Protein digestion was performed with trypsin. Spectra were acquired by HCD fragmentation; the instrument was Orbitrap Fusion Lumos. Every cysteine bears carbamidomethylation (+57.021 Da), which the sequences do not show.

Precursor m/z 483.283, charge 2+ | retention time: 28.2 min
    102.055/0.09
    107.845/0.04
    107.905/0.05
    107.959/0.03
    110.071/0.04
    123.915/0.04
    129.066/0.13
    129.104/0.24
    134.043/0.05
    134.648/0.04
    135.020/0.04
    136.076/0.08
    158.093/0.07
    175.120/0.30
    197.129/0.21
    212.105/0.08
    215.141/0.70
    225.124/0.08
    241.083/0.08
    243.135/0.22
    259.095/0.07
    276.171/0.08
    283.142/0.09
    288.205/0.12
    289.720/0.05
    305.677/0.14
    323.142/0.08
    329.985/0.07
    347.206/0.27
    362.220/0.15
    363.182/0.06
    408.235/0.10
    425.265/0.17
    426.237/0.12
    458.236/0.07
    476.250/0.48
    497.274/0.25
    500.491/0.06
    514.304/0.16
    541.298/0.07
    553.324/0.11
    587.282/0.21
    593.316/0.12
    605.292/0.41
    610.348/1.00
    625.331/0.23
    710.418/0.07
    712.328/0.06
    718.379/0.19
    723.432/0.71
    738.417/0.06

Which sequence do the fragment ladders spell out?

At charge 2+, a precursor m/z of 483.283 gives a neutral mass of 964.551 Da.

y series, C-terminal residue first, counted from water plus a proton (19.018):
y1 175.120: +156.102 = R
y2 288.205: +113.085 = L/I
y3 425.265: +137.060 = H
y4 553.324: +128.059 = Q
y5 610.348: +57.024 = G
y6 723.432: +113.084 = L/I
Step from the last y ion to MH+: 242.13 = a gap that could be E + L/I, or K + N

The b-ion series, read from the N-terminus, with a start of 1.007 (one proton):
b2 243.135: +242.128 = a gap that could be E + L/I, or K + N
b? 541.298: +298.163 = a stretch of undetermined residues
Remaining mass between the last b ion and MH+ - H2O: 406.25 = a stretch of undetermined residues

From these steps alone: (242.128 Da)LGQHLR. L stands for leucine or isoleucine, which have the same mass.

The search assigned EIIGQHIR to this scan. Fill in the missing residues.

EI accounts for the 242.128 gap (calc. 242.127).
Calculated mass 964.545 Da; observed 964.551 Da.

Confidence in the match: confident, 99%
Matched peaks: 102.06 (a1); 110.07 (imm(H)); 158.09 (y1-NH3); 175.12 (y1); 215.14 (a2); 225.12 (b2-H2O); 243.14 (b2); 288.21 (y2); 305.68 (y5++); 362.22 (y6++); 408.24 (y3-NH3); 425.27 (y3); 541.30 (b5); 553.32 (y4); 593.32 (y5-NH3); 610.35 (y5); 723.43 (y6)